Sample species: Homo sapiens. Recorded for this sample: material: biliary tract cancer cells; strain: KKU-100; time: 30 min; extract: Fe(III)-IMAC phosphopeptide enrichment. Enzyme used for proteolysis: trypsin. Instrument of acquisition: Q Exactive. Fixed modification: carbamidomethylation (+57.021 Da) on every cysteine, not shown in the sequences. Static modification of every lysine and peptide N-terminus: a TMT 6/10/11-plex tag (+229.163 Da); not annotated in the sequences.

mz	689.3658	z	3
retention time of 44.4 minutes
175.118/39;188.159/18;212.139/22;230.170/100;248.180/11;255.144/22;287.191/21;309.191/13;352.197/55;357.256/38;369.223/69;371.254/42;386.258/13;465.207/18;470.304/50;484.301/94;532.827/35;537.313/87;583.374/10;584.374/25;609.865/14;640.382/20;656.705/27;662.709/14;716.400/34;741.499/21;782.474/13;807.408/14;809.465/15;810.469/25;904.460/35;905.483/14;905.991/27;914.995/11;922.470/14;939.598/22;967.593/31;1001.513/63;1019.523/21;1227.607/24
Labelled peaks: 175.118 y1 | 369.223 y3 | 537.313 y5 | 287.191 b1 | 741.499 b3 | 371.254 b3^2 | 967.593 b5 | 484.301 b5^2 | 532.827 b6^2 | 609.865 b8^2 | 255.144 y2-NH3 | 352.197 y3-NH3 | 807.408 y9-H3PO4 | 904.460 y10-H3PO4 | 1001.513 y11-H3PO4 | 1227.607 y13-H3PO4 | 716.400 b11-H3PO4^2 | 939.598 a5 | 656.705 p-H3PO4^3 | 230.170 tag ion
Candidates, best first:
- GPKPEPPGSGS(+79.97)PAPPR	probable, 90%
- GPKPEPPGS(+79.97)GSPAPPR	outside chance, 5%
Too few site-determining ions to place the modification firmly.
Mods: phosphorylation on S11
Calculated monoisotopic mass: 2065.0763 Da
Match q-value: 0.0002
Protein match: G patch domain-containing protein 8 (GPATCH8, Q9UKJ3)
Protein positions: 730-745
Stretches of unproven order: P2-K3, P4-E5, P7-G8, S9-S11, P12-A13